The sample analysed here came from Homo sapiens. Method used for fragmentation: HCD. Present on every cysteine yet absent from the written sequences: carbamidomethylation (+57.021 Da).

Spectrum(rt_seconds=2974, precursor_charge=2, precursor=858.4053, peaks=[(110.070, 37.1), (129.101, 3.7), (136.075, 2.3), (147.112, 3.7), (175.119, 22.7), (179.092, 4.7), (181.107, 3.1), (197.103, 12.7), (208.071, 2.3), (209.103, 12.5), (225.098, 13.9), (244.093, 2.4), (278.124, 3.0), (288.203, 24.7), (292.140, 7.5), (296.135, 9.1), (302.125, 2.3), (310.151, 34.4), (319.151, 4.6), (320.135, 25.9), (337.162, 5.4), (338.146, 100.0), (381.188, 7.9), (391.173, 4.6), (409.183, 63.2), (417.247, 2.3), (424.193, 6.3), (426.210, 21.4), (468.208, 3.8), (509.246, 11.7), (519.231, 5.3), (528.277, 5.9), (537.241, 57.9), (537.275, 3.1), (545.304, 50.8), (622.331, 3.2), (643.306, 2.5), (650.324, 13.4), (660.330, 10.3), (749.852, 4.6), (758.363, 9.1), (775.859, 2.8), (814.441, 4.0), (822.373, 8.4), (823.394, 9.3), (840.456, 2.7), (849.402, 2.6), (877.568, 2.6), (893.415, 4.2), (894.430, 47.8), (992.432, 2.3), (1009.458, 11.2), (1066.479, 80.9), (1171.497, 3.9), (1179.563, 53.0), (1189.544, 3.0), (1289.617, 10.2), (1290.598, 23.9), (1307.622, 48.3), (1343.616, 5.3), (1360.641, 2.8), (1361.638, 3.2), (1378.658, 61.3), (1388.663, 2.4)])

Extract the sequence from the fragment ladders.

Charge 2+ and m/z 858.4053 put the neutral mass of the precursor at 1714.796 Da.

From a start of water plus a proton (19.018), the y ions read from the C-terminal end:
y1 175.119: +156.101 = R
y2 288.203: +113.084 = L/I
y3 417.247: +129.044 = E
y4 545.304: +128.057 = Q
y5 660.330: +115.026 = D
y6 823.394: +163.064 = Y
y7 894.430: +71.036 = A
y8 1009.458: +115.028 = D
y9 1066.479: +57.021 = G
y10 1179.563: +113.084 = L/I
y11 1307.622: +128.059 = Q
y12 1378.658: +71.036 = A
From the final y ion to the full peptide (MH+): 337.15 = a stretch that the mass alone does not identify

b ladder as read from the N-terminus, with a proton (1.007) as the base:
b 338.146: +337.139 = a stretch that the mass alone does not identify
b 409.183: +71.037 = A
b 537.241: +128.058 = Q
b 650.324: +113.083 = L/I
b 822.373: +172.049 = a gap that may be D + G (this step gives no order)
b 893.415: +71.042 = A
b 1171.497: +278.082 = a gap that may be D + Y, or M + M(+15.99) (this step gives no order)

These singly charged ions give only part of the sequence: <337.139>AQLGDAYDQELR. Any L could be I.

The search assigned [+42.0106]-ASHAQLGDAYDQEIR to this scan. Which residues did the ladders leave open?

[+42.0106]-ASH weighs 337.139, for the gap of 337.139.
Total: 1714.791 Da calculated, 1714.796 Da from the precursor.

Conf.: 99%
Ions assigned: {"b3+": 338.146, "y9+": 1066.479, "b4+": 409.183, "y12+": 1378.658, "b5+": 537.241, "y10+": 1179.563, "y4+": 545.304, "y11+": 1307.622, "y7+": 894.430, "H immonium": 110.070, "a3+": 310.151, "b3-H2O+": 320.135, "y2+": 288.203, "y11-NH3+": 1290.598, "y1+": 175.119, "int(SH)": 225.098, "b6+": 650.324, "int(SH-CO)": 197.103, "int(HA)": 209.103, "a5+": 509.246, "y8+": 1009.458, "y5+": 660.330, "y11-H2O+": 1289.617, "y6+": 823.394, "int(SHA)": 296.135, "y13++": 758.363, "b8+": 822.373, "a4+": 381.188, "int(SHAQ)": 424.193, "y4-NH3+": 528.277, "int(HAQ)": 337.162, "b5-H2O+": 519.231, "b4-H2O+": 391.173, "y13-NH3++": 749.852, "b9+": 893.415, "b11+": 1171.497, "a6+": 622.331, "y12-NH3+": 1361.638, "int(HA-CO)": 181.107, "int(SHA-H2O)": 278.124, "y12-H2O+": 1360.641, "precursor-H2O++": 849.402, "y5-NH3+": 643.306, "int(DQ)": 244.093, "Y immonium": 136.075, "y3+": 417.247, "y8-NH3+": 992.432}